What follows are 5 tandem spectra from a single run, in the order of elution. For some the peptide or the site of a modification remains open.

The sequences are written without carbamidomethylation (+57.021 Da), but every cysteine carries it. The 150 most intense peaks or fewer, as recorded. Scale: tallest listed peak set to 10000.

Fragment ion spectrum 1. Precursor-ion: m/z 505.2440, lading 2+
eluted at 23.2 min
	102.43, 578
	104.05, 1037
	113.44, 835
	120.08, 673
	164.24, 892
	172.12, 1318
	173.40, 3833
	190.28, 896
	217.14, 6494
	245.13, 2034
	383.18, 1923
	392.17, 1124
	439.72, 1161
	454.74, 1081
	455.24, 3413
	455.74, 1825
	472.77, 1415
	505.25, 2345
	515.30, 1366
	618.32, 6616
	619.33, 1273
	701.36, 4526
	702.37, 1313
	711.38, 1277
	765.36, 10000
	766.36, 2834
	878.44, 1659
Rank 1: MLM[Oxidation]SELNR [0.90]
Theoretical neutral mass: 1008.4732 Da
Protein's organism: Ferrimicrobium acidiphilum
Order taken from the database: S4-R8
Annotated peaks: y5+ (618.32), y6+ (765.36), y6++ (383.18), y7+ (878.44), y7++ (439.72), b2+ (245.13), b3+ (392.17), y6-CH4SO+ (701.36), a2+ (217.14), immonium M (104.05), y5+ iso1 (619.33), y6-CH4SO+ iso1 (702.37), y6+ iso1 (766.36)

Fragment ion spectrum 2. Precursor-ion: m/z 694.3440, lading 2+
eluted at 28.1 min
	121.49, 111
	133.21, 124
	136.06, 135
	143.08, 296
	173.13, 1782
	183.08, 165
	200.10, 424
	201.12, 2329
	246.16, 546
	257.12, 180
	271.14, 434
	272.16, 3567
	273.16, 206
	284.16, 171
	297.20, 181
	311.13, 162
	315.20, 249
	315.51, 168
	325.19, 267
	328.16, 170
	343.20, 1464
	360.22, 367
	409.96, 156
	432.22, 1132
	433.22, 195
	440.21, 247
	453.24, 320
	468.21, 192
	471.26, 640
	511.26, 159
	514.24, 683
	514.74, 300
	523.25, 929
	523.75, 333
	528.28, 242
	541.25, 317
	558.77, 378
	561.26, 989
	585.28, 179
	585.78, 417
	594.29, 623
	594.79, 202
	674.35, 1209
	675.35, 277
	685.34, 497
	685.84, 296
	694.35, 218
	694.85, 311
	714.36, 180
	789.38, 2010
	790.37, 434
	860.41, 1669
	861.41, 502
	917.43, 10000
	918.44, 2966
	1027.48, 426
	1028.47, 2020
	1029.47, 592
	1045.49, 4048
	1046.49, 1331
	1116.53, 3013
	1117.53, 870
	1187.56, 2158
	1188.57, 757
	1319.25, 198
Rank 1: SLAAQGADLEGEAR [0.99]
Theoretical neutral mass: 1386.6739 Da
Protein's organism: Ferrimicrobium acidiphilum
Order taken from the database: S1-L2, G11-E12, A13-R14
Annotated peaks: y2+ (246.16), y4+ (432.22), y5+ (561.26), y6+ (674.35), y7+ (789.38), y8+ (860.41), y9+ (917.43), y10+ (1045.49), y10++ (523.25), y11+ (1116.53), y11++ (558.77), y12+ (1187.56), y12++ (594.29), b2+ (201.12), b3+ (272.16), b4+ (343.20), b5+ (471.26), b6+ (528.28), y10-H2O+ (1027.48), y10-NH3+ (1028.47), y10-H2O++ (514.24), y12-H2O++ (585.28), y12-NH3++ (585.78), b4-H2O+ (325.19), b5-H2O+ (453.24), a2+ (173.13), a4+ (315.20), prec-H2O++ (685.34), prec-NH3++ (685.84), int(AA) (143.08), int(AQ) (200.10), int(AQG) (257.12), int(AAQ) (271.14), int(AAQG) (328.16), b3+ iso1 (273.16), y4+ iso1 (433.22), y10-H2O++ iso1 (514.74), y10++ iso1 (523.75), y12++ iso1 (594.79), y6+ iso1 (675.35), y7+ iso1 (790.37), y8+ iso1 (861.41), y9+ iso1 (918.44), y10-NH3+ iso1 (1029.47), y10+ iso1 (1046.49), y11+ iso1 (1117.53), y12+ iso1 (1188.57)

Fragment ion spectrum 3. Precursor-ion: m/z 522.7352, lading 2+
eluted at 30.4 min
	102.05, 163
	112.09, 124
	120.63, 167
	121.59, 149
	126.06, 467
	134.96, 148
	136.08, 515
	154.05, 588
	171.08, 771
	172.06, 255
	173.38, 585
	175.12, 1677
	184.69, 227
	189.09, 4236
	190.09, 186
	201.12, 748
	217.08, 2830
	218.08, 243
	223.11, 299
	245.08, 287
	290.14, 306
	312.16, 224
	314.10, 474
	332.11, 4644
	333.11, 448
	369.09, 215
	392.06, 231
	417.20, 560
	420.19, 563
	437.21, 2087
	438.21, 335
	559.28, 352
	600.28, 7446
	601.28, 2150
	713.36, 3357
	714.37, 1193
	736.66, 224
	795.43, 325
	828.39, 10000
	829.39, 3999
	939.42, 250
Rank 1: SEDIYFDR [0.99]
Theoretical neutral mass: 1043.4560 Da
Protein's organism: Ferrimicrobium acidiphilum
Order taken from the database: S1-E2
Annotated peaks: y1+ (175.12), y2+ (290.14), y3+ (437.21), y4+ (600.28), y5+ (713.36), y6+ (828.39), b2+ (217.08), b3+ (332.11), y3-NH3+ (420.19), y7-H2O+ (939.42), b3-H2O+ (314.10), a2+ (189.09), int(ED) (245.08), immonium E (102.05), immonium R-NH3 (112.09), immonium Y (136.08), a2+ iso1 (190.09), b2+ iso1 (218.08), b3+ iso1 (333.11), y3+ iso1 (438.21), y4+ iso1 (601.28), y5+ iso1 (714.37), y6+ iso1 (829.39)

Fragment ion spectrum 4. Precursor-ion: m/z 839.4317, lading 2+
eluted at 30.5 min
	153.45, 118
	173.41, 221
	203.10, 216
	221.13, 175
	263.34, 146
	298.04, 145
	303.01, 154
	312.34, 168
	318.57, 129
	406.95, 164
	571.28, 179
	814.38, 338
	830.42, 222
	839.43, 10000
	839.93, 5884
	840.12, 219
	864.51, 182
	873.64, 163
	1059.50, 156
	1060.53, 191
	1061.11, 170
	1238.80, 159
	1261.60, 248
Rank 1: VARDEGADTILTGFGR [0.60]
Annotated peaks: y8+ (864.51), b5+ (571.28), b8+ (814.38), prec-H2O++ (830.42), prec++ (839.43), prec++ iso1 (839.93)

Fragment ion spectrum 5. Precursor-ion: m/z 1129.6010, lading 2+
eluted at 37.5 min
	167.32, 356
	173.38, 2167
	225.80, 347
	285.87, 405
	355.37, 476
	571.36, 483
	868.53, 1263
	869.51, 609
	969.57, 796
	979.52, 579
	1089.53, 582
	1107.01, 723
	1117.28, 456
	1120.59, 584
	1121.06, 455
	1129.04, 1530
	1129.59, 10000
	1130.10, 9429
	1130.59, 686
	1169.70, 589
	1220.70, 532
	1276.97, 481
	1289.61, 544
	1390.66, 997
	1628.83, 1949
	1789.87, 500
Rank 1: KIDIEMETESLTPISPLSVR [0.60]
Annotated peaks: y5+ (571.36), y8+ (868.53), y9+ (969.57), y11+ (1169.70), b9+ (1089.53), b11+ (1289.61), b12+ (1390.66), prec-H2O++ (1120.59)

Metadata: The analysed material came from Ferrimicrobium acidiphilum DSM 19497. Sample conditions: strain: DSM 19497; material: cells. The protein sample was treated with trypsin for digestion. For these measurements the instrument was Orbitrap Fusion and fragmentation was done by HCD.